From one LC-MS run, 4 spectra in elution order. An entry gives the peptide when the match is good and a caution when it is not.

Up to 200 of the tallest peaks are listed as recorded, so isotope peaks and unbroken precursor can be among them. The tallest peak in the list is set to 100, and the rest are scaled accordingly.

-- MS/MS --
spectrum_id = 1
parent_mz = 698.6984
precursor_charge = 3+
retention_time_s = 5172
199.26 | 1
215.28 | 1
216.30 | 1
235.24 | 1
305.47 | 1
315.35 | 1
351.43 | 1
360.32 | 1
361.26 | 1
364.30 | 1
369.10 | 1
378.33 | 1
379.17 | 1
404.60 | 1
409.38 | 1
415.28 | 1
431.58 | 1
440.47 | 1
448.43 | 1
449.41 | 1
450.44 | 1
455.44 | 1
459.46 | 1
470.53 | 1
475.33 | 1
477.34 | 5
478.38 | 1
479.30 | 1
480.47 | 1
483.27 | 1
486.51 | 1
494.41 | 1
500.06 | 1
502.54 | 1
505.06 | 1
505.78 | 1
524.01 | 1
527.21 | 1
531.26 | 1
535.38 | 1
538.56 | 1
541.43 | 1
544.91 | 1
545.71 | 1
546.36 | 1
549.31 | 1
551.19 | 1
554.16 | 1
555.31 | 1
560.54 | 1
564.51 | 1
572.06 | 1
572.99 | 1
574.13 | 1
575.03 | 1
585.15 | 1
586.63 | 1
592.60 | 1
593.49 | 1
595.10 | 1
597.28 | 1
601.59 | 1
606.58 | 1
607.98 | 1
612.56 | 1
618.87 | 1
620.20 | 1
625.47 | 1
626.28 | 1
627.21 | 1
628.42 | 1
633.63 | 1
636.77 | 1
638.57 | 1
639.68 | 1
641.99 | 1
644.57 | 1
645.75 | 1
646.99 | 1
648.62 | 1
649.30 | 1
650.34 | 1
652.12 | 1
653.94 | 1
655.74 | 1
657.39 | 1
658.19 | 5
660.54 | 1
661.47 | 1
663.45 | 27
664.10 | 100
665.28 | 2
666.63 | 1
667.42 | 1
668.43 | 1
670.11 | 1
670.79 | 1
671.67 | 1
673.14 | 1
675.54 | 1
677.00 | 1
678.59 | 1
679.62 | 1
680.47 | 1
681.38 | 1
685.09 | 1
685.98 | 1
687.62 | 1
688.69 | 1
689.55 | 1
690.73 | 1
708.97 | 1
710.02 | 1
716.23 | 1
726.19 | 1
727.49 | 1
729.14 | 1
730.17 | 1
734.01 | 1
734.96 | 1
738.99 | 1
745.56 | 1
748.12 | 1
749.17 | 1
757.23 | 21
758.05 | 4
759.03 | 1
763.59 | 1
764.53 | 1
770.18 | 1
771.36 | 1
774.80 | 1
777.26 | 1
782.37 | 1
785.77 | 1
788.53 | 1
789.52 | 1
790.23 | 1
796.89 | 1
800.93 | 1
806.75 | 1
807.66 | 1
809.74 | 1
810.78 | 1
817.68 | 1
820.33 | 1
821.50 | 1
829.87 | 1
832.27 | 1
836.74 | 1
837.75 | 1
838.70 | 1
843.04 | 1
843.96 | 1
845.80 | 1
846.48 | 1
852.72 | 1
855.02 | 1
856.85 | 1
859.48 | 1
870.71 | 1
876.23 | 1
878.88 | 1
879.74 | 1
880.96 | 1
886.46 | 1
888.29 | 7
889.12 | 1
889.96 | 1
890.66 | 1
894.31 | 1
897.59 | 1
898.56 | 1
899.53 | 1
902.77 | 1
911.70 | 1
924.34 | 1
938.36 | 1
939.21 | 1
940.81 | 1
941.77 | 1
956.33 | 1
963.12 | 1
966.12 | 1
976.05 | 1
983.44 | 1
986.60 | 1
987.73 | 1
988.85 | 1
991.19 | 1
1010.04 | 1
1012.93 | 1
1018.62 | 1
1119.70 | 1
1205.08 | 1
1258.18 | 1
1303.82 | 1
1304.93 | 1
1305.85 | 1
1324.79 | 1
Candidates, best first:
- ITYVPITGGTPSMVTVD(+57.02)GTK | 15%
- ITYVPITGGTPSM(+57.02)VTVDGTK | 15%
Marked peaks for the leading candidate: no ion series assigned

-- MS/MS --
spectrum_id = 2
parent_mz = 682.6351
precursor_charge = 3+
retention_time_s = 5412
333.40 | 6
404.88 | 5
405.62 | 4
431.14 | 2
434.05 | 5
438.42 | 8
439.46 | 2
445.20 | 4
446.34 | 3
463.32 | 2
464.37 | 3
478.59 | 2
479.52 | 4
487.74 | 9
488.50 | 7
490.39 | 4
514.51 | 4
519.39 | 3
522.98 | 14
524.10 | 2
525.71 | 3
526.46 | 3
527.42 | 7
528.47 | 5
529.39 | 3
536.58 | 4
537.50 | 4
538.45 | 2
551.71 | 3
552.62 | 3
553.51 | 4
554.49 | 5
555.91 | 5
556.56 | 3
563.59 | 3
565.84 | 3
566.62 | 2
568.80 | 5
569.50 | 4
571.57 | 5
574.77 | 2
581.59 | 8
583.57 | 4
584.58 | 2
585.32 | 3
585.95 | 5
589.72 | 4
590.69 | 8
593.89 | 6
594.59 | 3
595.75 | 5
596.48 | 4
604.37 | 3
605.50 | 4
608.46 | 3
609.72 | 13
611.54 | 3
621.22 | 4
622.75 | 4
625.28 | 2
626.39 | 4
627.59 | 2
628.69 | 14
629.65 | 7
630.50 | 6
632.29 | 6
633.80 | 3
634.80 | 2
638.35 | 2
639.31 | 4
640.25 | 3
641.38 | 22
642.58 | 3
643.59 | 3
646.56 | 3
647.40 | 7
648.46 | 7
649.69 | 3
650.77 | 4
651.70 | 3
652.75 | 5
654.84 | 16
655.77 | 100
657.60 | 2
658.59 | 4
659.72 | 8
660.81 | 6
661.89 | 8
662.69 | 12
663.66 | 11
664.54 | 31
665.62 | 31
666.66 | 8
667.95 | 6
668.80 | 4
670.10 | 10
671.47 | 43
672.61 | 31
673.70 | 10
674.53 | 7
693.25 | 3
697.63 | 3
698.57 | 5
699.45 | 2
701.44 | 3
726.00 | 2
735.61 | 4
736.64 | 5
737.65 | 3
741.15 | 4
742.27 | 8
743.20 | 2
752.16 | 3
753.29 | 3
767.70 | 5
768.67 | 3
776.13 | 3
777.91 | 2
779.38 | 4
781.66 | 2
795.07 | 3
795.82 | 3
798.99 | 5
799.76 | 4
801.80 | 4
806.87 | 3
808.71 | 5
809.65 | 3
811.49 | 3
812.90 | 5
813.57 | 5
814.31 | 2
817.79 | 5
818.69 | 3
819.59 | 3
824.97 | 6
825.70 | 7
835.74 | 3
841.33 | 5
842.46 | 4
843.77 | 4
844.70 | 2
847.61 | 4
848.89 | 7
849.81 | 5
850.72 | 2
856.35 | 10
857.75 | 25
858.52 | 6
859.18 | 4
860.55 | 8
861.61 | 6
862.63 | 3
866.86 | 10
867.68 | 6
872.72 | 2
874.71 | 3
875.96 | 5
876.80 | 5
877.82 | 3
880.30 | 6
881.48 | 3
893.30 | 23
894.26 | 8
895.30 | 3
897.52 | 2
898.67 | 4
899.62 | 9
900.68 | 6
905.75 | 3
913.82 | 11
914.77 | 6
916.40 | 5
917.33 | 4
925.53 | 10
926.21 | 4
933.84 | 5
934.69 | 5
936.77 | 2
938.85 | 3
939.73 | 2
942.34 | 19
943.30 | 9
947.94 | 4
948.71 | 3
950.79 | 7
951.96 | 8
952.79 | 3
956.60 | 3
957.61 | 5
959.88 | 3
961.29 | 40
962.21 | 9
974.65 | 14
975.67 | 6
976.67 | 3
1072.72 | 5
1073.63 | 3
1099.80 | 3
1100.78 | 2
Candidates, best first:
- YGDNNHSQGVNWFH(+57.02)WK | 75%
Marked peaks: y6 = 974.65, y11^2+ = 742.27, y13^2+ = 856.35, y14^2+ = 913.82, b8 = 916.40, b14^2+ = 857.75, y10-H2O^2+ = 664.54, y6 isotope = 975.67

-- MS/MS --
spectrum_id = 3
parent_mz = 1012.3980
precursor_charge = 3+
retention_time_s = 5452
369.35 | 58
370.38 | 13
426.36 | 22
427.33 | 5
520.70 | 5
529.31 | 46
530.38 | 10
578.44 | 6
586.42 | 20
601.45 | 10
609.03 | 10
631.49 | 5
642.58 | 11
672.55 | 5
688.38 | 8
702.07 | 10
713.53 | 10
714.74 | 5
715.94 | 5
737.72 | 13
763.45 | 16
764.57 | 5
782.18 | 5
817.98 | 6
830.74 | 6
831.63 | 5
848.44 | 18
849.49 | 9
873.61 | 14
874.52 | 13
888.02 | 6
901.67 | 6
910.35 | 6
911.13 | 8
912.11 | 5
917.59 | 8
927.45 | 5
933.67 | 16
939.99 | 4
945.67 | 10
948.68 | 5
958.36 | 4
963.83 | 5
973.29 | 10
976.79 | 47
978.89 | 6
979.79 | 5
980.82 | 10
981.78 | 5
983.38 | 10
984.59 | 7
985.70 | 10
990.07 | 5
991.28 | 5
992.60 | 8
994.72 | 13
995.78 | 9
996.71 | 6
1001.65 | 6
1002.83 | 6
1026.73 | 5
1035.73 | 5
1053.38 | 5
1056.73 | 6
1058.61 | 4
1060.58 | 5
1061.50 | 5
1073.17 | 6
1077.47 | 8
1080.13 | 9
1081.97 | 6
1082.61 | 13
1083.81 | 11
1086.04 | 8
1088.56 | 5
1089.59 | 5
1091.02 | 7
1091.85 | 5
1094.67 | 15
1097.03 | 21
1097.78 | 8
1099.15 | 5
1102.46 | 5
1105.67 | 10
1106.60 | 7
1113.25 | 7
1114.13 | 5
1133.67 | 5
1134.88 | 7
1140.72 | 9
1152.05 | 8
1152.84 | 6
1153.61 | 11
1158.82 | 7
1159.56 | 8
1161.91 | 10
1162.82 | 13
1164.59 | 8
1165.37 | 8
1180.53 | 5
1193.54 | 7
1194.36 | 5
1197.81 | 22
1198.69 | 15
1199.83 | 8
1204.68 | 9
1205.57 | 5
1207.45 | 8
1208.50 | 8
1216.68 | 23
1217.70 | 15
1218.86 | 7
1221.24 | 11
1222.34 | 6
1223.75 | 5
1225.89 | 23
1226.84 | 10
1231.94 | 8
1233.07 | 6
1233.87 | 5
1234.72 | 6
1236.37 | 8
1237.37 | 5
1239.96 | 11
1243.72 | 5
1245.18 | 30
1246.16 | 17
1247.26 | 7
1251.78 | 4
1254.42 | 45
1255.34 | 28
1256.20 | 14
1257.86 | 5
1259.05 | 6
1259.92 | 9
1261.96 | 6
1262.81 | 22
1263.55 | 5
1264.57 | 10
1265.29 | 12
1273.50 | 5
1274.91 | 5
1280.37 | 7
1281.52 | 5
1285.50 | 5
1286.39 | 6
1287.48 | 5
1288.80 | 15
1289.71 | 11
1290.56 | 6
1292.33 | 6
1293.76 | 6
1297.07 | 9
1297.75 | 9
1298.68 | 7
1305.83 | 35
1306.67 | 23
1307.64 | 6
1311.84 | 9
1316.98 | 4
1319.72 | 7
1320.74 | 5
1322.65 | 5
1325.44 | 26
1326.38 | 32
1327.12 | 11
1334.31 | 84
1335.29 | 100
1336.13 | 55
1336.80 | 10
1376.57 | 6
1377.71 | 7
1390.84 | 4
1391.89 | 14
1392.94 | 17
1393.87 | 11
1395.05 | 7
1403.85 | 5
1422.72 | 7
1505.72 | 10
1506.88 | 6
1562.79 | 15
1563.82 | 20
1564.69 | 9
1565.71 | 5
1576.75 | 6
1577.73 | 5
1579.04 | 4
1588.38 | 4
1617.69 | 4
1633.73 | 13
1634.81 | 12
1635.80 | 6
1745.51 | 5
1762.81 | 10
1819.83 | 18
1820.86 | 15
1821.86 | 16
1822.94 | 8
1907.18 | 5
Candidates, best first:
- (+57.02)-TTYTEC(+57.02)C(+57.02)C(+57.02)QDGEAWSQQC(+57.02)ALC(+57.02)PPR | 15%
- TTYTEC(+57.02)C(+57.02)C(+57.02)QD(+57.02)GEAWSQQC(+57.02)ALC(+57.02)PPR | 10%
- TTYTEC(+57.02)C(+57.02)C(+57.02)QDGE(+57.02)AWSQQC(+57.02)ALC(+57.02)PPR | 5%
- TTYTE(+57.02)C(+57.02)C(+57.02)C(+57.02)QDGEAWSQQC(+57.02)ALC(+57.02)PPR | 5%
Marked peaks for the leading candidate: y3 = 369.35, y4 = 529.31, y5 = 642.58, y6 = 713.53, y7 = 873.61, y8 = 1001.65, y10 = 1216.68, y10^2+ = 609.03, y11^2+ = 702.07, y12^2+ = 737.72, y15^2+ = 888.02, b7 = 973.29, b10 = 1376.57, b12 = 1562.79, b13 = 1633.73, b14 = 1819.83, b18^2+ = 1161.91, b19^2+ = 1197.81, b20^2+ = 1254.42, b21^2+ = 1334.31, b20-H2O^2+ = 1245.18, y3 isotope = 370.38, y4 isotope = 530.38, y10 isotope = 1217.70, b13 isotope = 1634.81, b14 isotope = 1820.86

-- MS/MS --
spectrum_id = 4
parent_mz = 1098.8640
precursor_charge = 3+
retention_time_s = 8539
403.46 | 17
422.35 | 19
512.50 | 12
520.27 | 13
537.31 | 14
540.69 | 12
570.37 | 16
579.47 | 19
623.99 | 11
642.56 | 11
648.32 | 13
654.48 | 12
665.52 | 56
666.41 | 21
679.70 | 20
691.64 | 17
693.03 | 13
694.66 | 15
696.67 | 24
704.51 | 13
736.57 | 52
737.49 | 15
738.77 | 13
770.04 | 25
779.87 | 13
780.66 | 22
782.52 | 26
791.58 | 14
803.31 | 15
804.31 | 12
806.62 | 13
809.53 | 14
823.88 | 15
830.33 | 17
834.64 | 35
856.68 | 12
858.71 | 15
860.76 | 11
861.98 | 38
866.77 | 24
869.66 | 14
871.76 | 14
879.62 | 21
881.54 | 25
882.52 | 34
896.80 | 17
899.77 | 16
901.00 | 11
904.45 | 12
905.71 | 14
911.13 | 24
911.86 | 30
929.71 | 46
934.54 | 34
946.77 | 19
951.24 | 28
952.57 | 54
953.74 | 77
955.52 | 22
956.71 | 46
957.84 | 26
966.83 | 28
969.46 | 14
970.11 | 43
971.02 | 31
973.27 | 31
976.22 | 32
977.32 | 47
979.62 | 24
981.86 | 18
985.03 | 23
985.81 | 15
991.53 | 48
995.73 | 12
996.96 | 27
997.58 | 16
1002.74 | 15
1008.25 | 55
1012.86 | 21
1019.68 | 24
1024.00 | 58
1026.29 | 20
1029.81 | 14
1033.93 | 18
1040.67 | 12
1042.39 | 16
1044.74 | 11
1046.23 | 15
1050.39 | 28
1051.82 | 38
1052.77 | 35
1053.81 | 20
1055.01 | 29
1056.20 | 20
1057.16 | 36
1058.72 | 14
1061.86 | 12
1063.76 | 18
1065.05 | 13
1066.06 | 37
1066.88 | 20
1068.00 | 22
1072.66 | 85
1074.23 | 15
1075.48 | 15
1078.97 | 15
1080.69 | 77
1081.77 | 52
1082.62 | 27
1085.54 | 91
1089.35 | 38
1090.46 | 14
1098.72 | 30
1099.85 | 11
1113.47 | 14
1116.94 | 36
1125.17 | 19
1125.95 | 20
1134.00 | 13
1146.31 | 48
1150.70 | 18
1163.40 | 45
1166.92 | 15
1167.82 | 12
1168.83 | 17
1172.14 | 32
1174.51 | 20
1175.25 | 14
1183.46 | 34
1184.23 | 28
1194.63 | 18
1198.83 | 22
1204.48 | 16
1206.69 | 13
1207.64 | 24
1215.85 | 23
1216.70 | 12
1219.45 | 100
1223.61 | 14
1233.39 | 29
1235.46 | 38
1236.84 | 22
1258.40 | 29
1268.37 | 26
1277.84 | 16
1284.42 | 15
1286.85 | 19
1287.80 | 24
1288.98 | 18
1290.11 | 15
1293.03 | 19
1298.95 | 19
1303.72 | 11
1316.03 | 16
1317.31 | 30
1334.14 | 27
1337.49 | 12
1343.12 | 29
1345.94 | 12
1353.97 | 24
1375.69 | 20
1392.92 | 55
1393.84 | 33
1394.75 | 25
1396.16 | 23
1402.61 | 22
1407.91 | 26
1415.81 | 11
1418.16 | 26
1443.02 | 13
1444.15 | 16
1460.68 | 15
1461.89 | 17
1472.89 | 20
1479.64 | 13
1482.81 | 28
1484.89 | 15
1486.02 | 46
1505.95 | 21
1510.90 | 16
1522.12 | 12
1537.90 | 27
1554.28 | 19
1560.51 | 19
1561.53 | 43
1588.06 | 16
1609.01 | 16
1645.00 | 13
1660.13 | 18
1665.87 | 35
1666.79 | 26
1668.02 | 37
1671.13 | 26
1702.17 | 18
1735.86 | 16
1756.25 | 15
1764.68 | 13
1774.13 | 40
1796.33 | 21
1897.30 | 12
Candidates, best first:
- LEVLGC(+57.02)SVAPVYSYYAQN(+0.98)EVVATDDLDFR | 55%
- LEVLGC(+57.02)SVAPVYSYYAQ(+0.98)NEVVATDDLDFR | 25%
Marked peaks for the leading candidate: y5 = 665.52, y6 = 780.66, y7 = 881.54, y8 = 952.57, y9 = 1051.82, y10 = 1150.70, y18^2+ = 1085.54, y21^2+ = 1219.45, b5 = 512.50, b8 = 858.71, b9 = 929.71, b14^2+ = 770.04, b17^2+ = 951.24, b21^2+ = 1172.14, b23^2+ = 1258.40, b24^2+ = 1316.03, b21-H2O^2+ = 1163.40, y5 isotope = 666.41

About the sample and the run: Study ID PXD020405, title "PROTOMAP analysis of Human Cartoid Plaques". Species: Homo sapiens. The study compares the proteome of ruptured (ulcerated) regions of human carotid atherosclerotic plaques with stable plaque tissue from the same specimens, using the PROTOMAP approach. Proteins were subjected to digestion with trypsin. Fragmented using CID. Fragment m/z values are accurate only to about 0.5.